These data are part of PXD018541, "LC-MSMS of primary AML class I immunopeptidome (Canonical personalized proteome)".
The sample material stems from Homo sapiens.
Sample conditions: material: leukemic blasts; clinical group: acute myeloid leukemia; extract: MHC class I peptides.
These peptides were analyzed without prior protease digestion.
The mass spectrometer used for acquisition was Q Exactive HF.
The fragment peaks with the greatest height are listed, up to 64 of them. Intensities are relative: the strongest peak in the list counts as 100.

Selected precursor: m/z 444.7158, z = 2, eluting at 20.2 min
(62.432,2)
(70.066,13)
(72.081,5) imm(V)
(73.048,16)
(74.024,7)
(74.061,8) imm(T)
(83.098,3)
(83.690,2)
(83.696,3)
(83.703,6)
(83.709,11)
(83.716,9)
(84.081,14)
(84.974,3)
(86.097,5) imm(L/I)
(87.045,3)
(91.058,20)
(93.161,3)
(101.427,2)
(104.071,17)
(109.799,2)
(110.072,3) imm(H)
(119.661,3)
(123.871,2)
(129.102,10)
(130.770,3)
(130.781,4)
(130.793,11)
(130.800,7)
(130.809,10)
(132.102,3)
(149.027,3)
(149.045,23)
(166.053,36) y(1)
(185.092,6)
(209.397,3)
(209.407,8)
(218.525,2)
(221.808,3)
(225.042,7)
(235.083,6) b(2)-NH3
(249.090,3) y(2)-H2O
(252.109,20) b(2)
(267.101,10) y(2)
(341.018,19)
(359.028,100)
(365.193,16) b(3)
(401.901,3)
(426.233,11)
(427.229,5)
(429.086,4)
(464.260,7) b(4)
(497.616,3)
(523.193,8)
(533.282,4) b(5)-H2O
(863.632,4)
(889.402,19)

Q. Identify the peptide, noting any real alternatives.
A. NHLVSATM(ox)
Estimated probability: 0.99